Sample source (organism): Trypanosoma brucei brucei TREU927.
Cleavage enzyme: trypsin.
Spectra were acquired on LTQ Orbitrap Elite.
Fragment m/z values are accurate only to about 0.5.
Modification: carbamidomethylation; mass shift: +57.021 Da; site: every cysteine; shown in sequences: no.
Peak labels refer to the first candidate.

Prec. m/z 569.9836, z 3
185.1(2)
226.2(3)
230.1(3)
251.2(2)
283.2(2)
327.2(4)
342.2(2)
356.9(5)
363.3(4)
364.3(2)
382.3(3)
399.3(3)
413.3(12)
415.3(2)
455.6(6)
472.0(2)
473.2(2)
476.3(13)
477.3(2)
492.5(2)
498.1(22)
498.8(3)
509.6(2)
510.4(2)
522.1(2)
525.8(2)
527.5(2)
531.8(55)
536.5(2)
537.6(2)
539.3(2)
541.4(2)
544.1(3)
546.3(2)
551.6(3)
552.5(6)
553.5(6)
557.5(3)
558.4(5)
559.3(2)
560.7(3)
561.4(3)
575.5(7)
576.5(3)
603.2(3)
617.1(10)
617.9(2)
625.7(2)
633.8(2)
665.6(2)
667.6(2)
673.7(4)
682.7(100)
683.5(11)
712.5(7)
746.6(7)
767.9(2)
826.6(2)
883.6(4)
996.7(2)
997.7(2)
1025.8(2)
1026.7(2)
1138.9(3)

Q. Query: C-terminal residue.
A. Residue: arginine (R).

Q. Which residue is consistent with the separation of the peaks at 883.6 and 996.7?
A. Delta = 113.1; match: leucine or isoleucine (L/I) (residue mass 113.1).

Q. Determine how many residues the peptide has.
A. Number of residues: 15.

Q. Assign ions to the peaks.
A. b3-H2O = 327.2 | y6^2 = 356.9 | y3 = 363.3 | y7^2 = 413.3 | y4 = 476.3 | y4 M+1 = 477.3 | y13^3 = 498.1 | b9^2 = 498.8 | y14^3 = 531.8 | y5-H2O = 557.5 | y5 = 575.5 | y5 M+1 = 576.5 | b11^2 = 617.1 | y12^2 = 682.7 | y6 = 712.5 | y13^2 = 746.6 | b8 = 883.6 | b9 = 996.7 | b9 M+1 = 997.7

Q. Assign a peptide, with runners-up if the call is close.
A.
1) DTKPQLAELHVLSTR (near certain)

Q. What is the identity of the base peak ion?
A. The peak at m/z 682.7 belongs to y12^2, i.e. the last 12 residues (PQLAELHVLSTR), charge 2+.

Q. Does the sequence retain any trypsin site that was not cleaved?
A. Zero missed sites.

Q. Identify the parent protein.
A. NADH dehydrogenase (Tb10.6k15.0960, Q38A31), residues 28 to 42.

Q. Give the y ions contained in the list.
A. y3, y4, y5, y6, y7, y12, y13 and y14.